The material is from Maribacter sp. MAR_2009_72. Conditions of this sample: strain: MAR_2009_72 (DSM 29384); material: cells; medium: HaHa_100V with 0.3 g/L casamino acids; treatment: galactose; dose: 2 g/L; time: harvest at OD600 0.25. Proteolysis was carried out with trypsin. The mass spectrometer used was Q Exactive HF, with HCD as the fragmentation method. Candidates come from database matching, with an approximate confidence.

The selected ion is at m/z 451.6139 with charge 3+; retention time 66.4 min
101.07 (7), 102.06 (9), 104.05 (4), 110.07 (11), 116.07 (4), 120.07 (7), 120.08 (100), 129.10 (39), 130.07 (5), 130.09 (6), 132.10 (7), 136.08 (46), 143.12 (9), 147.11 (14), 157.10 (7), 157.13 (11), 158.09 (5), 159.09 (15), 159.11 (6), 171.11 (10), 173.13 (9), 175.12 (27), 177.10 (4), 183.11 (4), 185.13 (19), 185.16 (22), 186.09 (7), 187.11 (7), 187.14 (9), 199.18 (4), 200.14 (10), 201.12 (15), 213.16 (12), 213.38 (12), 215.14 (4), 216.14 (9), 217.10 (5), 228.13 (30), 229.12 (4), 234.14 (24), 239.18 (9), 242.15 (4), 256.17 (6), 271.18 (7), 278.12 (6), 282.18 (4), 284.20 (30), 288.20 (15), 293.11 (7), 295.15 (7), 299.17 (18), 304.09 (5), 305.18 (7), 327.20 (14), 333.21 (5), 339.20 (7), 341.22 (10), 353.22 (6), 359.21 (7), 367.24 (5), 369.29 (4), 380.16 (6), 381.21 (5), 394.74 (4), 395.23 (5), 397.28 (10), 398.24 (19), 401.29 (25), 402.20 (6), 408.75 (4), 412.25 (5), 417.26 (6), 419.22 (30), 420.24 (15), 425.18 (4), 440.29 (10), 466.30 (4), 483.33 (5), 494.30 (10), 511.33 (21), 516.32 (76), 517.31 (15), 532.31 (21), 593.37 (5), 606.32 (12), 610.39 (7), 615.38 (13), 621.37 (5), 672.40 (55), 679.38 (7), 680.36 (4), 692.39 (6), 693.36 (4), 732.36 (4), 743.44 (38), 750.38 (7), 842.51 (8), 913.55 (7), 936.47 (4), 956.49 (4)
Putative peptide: VLNLAVAGVDIIR (0.99)
PTMs: none; Molecular formula: C61H109N17O17; Calculated monoisotopic mass: 1351.8187 Da; Mass error: +0.8 ppm; Matched intensity: 37%; Source protein: Probable alpha-L-glutamate ligase (SAMN05192540_1446, A0A1H4LWL2); Order not shown by the fragments: V1-L2
Annotated peaks: 158.09 -> y1-NH3 | 175.12 -> y1 | 185.16 -> a2 | 213.16 -> b2 | 228.13 -> internal VAG | 242.15 -> internal AVA | 271.18 -> y2-NH3 | 288.20 -> y2 | 299.17 -> internal NLA | 327.20 -> b3 | 341.22 -> internal LNL | 398.24 -> internal NLAV | 401.29 -> y3 | 440.29 -> b4 | 483.33 -> a5 | 494.30 -> b5-NH3 | 511.33 -> b5 | 516.32 -> y4 | 593.37 -> b6-NH3 | 610.39 -> b6 | 615.38 -> y5 | 672.40 -> y6 | 743.44 -> y7 | 842.51 -> y8 | 913.55 -> y9
Looks chimeric with: LAVIYNFLNASK, charge 3, m/z 451.59; its peaks: 147.11 -> y1 | 185.13 -> b2 | 234.14 -> y2 | 284.20 -> b3 | 305.18 -> y3 | 397.28 -> b4 | 419.22 -> y4 | 532.31 -> y5 | 679.38 -> y6 | 956.49 -> y8